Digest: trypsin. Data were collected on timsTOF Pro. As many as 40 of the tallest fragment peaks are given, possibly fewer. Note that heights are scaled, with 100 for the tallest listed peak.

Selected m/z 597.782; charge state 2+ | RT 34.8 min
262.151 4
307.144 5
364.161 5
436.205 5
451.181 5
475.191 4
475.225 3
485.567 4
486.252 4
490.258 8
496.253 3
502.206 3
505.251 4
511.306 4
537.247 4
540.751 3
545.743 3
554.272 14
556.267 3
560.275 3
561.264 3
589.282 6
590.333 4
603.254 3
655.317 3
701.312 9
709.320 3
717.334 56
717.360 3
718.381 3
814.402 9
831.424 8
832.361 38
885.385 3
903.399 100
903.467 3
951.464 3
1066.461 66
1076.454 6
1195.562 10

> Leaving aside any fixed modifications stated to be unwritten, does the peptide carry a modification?
No, nothing to report.

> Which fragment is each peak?
554.272: y4 | 717.334: y5 | 832.361: y6 | 903.399: y7 | 1066.461: y8 | 537.247: y4-NH3 | 885.385: y7-H2O | 451.181: int ADYT

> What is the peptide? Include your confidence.
1) KYADYTMFR | near certain, 99%